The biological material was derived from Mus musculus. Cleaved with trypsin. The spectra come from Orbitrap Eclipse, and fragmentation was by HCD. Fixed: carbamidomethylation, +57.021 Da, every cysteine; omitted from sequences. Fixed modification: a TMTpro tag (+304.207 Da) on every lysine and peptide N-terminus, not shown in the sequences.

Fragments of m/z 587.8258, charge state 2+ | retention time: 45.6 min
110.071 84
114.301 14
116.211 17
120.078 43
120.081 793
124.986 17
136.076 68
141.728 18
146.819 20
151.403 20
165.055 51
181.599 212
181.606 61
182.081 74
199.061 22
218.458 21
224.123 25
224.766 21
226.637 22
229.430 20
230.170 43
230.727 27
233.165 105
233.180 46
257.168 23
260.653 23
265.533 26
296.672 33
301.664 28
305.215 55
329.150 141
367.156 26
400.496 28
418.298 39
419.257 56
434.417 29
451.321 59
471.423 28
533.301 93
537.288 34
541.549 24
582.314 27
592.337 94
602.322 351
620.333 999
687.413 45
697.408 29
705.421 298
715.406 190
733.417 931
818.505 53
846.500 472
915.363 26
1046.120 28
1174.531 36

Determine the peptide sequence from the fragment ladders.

Precursor: m/z 587.8258; charge: 2+; neutral mass: 1173.637 Da.

In the b series, reading runs from the N-terminus and begins at a proton (1.007):
b1 419.257: +418.250 = N with the terminal +304.21
b ion 533.301: +114.044 = tentatively N, or G + G
b ion 620.333: +87.032 = S
b ion 733.417: +113.084 = L/I
b ion 846.500: +113.083 = L/I
From the last b ion to the whole peptide (MH+, less water): 310.13 = possibly F + Y (order not shown)

These singly charged ions give only part of the sequence: N[114.044 Da]SLL[310.13 Da]. Leu and Ile weigh the same, so both are written L.

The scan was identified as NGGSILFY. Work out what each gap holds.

114.044 Da is GG, whose residues add up to 114.043.
310.13 Da is FY, whose residues add up to 310.132.
Total: 1173.635 Da calculated, 1173.637 Da from the precursor.

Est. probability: 0.99
What each peak is:
m/z 120.081: immonium F
m/z 136.076: immonium Y
m/z 182.081: y1
m/z 305.215: whole tag
m/z 329.150: y2
m/z 419.257: b1
m/z 533.301: b3
m/z 592.337: a4
m/z 602.322: b4-H2O
m/z 620.333: b4
m/z 705.421: a5
m/z 715.406: b5-H2O
m/z 733.417: b5
m/z 818.505: a6
m/z 846.500: b6